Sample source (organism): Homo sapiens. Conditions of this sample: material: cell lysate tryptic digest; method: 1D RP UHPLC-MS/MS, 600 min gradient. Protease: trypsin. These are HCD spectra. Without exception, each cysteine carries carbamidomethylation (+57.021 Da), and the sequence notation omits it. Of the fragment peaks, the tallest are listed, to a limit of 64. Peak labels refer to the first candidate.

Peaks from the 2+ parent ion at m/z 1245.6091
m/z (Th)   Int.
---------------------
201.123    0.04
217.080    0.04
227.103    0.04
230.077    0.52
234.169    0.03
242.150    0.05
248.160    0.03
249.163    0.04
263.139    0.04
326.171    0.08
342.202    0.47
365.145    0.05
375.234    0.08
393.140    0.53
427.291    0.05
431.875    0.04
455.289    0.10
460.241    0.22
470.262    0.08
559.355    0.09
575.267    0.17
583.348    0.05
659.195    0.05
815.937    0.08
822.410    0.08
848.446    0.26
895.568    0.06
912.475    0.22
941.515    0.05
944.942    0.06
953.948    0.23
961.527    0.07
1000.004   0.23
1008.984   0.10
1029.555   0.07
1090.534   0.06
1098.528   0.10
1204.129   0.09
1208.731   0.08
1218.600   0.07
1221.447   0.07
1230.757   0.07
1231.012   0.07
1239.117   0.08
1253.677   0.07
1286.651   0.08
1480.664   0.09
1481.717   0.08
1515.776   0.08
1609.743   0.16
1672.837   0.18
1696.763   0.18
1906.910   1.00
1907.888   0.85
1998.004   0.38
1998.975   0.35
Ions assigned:
ion	m/z
a2	201.123
b3	342.202
y3	375.234
a4	427.291
b4	455.289
internal-DIIQ	470.262
y5	559.355
b5	583.348
y8	848.446
y17-H2O++	944.942
y17++	953.948
y9	961.527
y18-H2O++	1008.984
y14	1609.743
y15	1696.763
y17	1906.910
Top candidate: LDIIQPLSETCEEISSDALTVR isolated at M+1
Reliability: highly likely, 85%
Competing matches: LDIIQ(deam)PLSETCEEISSDALTVR (less likely, 5%)
Either deamidation, or the instrument picked a heavier isotope.
PTMs: only the fixed ones
Theoretical neutral mass: 2488.2367 Da
Bonds covered: 9 of 21
Source protein: Vacuolar protein sorting-associated protein 41 homolog (VPS41, P49754)
Position in protein: 304-325